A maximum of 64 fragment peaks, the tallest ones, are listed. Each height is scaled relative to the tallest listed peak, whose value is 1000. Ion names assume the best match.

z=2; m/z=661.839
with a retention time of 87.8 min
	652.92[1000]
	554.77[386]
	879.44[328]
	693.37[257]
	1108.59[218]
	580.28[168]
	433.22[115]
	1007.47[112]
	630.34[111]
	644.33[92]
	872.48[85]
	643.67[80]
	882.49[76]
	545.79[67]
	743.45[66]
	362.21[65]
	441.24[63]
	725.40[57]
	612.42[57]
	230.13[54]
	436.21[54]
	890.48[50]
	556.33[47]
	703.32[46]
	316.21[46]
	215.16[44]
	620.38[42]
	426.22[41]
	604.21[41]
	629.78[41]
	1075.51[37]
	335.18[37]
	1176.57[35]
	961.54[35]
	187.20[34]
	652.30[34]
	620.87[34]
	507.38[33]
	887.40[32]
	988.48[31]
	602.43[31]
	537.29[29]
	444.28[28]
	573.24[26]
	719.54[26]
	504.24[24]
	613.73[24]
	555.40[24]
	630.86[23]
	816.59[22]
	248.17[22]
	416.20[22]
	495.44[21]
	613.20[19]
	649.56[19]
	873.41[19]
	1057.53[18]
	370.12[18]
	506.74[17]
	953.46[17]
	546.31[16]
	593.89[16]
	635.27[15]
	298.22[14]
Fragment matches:
652.92: parent-H2O^2
554.77: y(9)^2
879.44: y(7)
693.37: y(6)
1108.59: y(9)
580.28: y(5)
433.22: y(4)
1007.47: y(8)
630.34: b(5)
872.48: b(7)-H2O
743.45: b(6)
362.21: y(3)
725.40: b(6)-H2O
612.42: b(5)-H2O
230.13: y(2)-H2O
890.48: b(7)
316.21: b(3)
215.16: b(2)
426.22: b(4)-H2O
1075.51: b(9)
1176.57: b(10)
961.54: b(8)
187.20: a(2)
444.28: b(4)
504.24: y(8)^2
248.17: y(2)
1057.53: b(9)-H2O
298.22: b(3)-H2O
Suggested sequence: TLTQWLM[+15.9949]ANTK - firm
Modifications: oxidation on M7
Formula: C58H95N15O18S
Calculated mass: 1321.6700 Da
Intensity explained: 74%
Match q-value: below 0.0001
Order not shown by the fragments: T1-L2

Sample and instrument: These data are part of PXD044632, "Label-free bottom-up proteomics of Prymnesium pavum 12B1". Sample: Prymnesium parvum. Experimental condition: strain: 12B1; material: lyophilized cell pellet; extract: tryptic peptides (urea/SDS lysate). The protein sample was treated with trypsin for digestion. MS/MS on Orbitrap Fusion, fragmentation by CID. Fragment m/z values are accurate only to about 0.5.